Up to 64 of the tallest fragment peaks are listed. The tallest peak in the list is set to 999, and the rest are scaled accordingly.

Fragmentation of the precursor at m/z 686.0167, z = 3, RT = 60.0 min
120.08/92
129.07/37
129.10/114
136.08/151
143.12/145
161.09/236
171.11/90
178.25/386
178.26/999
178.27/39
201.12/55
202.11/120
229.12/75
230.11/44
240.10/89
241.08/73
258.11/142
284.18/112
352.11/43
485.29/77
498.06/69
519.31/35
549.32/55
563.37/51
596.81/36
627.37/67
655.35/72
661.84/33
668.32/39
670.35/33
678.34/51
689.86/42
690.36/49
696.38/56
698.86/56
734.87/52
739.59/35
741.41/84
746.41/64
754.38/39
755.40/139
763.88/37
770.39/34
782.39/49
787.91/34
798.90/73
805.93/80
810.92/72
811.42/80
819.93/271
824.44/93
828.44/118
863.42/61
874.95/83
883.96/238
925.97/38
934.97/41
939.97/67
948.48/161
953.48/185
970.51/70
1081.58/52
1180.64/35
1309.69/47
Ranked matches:
* AVIQHFQEKVESLEQEAA | 99%
Monoisotopic mass: 2055.0273 Da; Precursor mass error: +0.5 ppm; Explained intensity: 46%; Protein's organism: Homo sapiens; Order not fixed by the main ion series: A1-V2, I3-H5
Labelled peaks: 120.08 is Imm-F; 143.12 is a2; 161.09 is y2; 171.11 is b2; 201.12 is internal SL; 229.12 is internal VE; 230.11 is internal QE-CO; 240.10 is internal QE-H2O; 258.11 is internal QE; 549.32 is b5; 655.35 is b11++; 689.86 is b12-H2O++; 690.36 is b12-H2O++ isotope; 696.38 is b6; 698.86 is b12++; 746.41 is b13-H2O++; 755.40 is b13++; 810.92 is b14-H2O++; 811.42 is b14-NH3++; 819.93 is b14++; 824.44 is b7; 874.95 is b15-H2O++; 883.96 is b15++; 939.97 is b16-NH3++; 948.48 is b16++; 953.48 is b8; 1081.58 is b9; 1180.64 is b10; 1309.69 is b11

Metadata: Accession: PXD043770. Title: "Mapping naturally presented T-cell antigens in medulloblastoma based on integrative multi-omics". The sample was sourced from Homo sapiens. Conditions of this sample: material: brain tumor tissue; clinical group: medulloblastoma; extract: HLA class II immunoprecipitation (Tü39 and L243). There was no protease digestion in this experiment. MS instrument: Orbitrap Fusion Lumos | fragmentation: HCD.